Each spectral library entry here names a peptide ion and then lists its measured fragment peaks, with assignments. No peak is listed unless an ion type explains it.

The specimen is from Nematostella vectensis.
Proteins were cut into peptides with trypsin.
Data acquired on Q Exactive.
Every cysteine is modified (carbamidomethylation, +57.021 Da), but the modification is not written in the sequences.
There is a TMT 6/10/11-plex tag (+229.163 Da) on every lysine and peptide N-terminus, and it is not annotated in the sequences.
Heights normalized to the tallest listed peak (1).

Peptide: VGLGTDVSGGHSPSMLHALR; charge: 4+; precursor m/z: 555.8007
(110.071,1.000) (imm H);(175.118,0.157) (y1);(187.107,0.085) (VS internal);(195.087,0.065) (GH internal);(225.097,0.102) (HS internal);
(230.169,0.246) (cleaved tag);(252.108,0.064) (GGH internal);(329.237,0.101) (b1);(339.140,0.140) (SGGH internal);(386.258,0.218) (b2);
(471.348,0.077) (a3);(496.297,0.351) (y4);(499.342,0.248) (b3);(609.380,0.071) (y5);(639.400,0.098) (b5-H2O);
(657.410,0.064) (b5);(754.426,0.086) (b6-H2O);(772.436,0.493) (b6);(827.453,0.059) (y7);(924.504,0.407) (y8);
(1011.537,0.202) (y9);(1331.658,0.062) (y13-H2O);(1349.668,0.097) (y13)
Confidence in the match: 99%

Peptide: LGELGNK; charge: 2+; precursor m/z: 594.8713
(230.169,1.000) (cleaved tag);(315.258,0.156) (a1);(343.253,0.222) (b1);(376.274,0.231) (y1);(400.274,0.066) (b2);
(490.318,0.058) (y2);(501.322,0.070) (a3);(529.316,0.232) (b3);(547.338,0.168) (y3);(614.404,0.030) (a4);
(642.401,0.098) (b4);(660.422,0.156) (y4);(699.419,0.039) (b5);(785.466,0.025) (a6);(789.464,0.045) (y5);
(813.463,0.074) (b6);(846.485,0.298) (y6)
Confidence in the match: 99%

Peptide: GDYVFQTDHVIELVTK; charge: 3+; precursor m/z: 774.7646
(101.071,0.036) (imm Q);(110.071,1.000) (imm H);(120.080,0.163) (imm F);(185.164,0.027) (VI-CO internal);(209.139,0.060) (HV-CO internal);
(213.159,0.019) (VI internal);(225.097,0.071) (DH-CO internal);(230.169,0.136) (cleaved tag);(237.133,0.048) (HV internal);(243.133,0.031) (IE internal);
(253.092,0.033) (DH internal);(276.133,0.048) (FQ internal);(354.139,0.025) (TDH internal);(376.274,0.132) (y1);(402.217,0.072) (b2);
(477.321,0.224) (y2);(565.279,0.056) (b3);(576.389,0.125) (y3);(636.352,0.021) (a4);(664.347,0.155) (b4);
(689.472,0.088) (y4);(811.414,0.095) (b5);(818.514,0.095) (y5);(931.598,0.131) (y6);(939.473,0.052) (b6);
(1030.666,0.032) (y7);(1040.520,0.030) (b7);(1155.547,0.167) (b8);(1264.609,0.148) (a9);(1292.605,0.233) (b9);
(1363.678,0.033) (a10);(1391.672,0.060) (b10);(1504.756,0.024) (b11);(1633.798,0.037) (b12)
Confidence in the match: 99%

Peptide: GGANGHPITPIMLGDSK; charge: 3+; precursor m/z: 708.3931
(110.071,0.489) (imm H);(183.148,0.417) (PI-CO internal);(211.143,0.248) (PI internal);(230.169,0.474) (cleaved tag);(294.180,0.121) (PIT-H2O internal);
(312.190,0.132) (PIT internal);(342.183,0.071) (PIM internal);(376.274,0.134) (y1);(463.306,0.378) (y2);(529.291,0.101) (b4);
(578.332,0.067) (y3);(586.312,0.415) (b5);(635.354,0.307) (y4);(695.376,0.671) (a6);(723.371,1.000) (b6);
(748.437,0.176) (y5);(820.424,0.131) (b7);(879.477,0.186) (y6);(905.512,0.235) (a8);(933.506,0.154) (b8);
(1016.543,0.189) (b9-H2O);(1034.553,0.083) (b9);(1089.613,0.257) (y8);(1190.661,0.074) (y9)
Confidence in the match: 99%